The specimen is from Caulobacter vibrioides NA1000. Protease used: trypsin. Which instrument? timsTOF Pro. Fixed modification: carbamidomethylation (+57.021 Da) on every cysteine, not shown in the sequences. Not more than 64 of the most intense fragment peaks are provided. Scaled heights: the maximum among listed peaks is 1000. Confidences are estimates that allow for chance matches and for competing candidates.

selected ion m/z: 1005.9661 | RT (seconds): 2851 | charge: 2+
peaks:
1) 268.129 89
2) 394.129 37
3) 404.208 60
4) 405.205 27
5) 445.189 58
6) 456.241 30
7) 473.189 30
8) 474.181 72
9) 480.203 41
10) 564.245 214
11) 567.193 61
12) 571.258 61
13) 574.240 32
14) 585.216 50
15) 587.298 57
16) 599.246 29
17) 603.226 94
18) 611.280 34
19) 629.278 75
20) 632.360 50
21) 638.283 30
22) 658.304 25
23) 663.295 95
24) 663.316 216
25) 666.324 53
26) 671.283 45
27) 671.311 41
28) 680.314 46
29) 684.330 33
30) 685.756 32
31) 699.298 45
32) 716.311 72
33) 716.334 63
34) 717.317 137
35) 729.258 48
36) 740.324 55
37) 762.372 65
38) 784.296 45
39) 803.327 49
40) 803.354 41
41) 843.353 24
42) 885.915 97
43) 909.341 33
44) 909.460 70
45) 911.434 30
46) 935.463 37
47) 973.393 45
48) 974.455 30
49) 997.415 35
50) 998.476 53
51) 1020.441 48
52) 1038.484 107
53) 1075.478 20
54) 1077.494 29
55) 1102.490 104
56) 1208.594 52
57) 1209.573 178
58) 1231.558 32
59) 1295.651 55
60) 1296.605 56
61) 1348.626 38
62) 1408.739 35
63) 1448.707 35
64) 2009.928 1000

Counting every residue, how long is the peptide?
Peptide length = 19 residues.

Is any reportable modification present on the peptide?
No, there is none to report.

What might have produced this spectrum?
AAESDELSGLEFVVCGAEK (prob. 0.99)

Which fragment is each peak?
y4: 404.208
b5: 474.181
y5: 564.245
b6-H2O: 585.216
b6: 603.226
y6: 663.316
b7: 716.311
y7: 762.372
b8: 803.354
y8: 909.460
y9: 1038.484
b11: 1102.490
y11: 1208.594
b12-H2O: 1231.558
y12: 1295.651
b13: 1348.626
y13: 1408.739

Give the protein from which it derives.
Acyl-acyl carrier protein synthetase (CCNA_01807, A0A0H3C7G6), residues 281 to 299.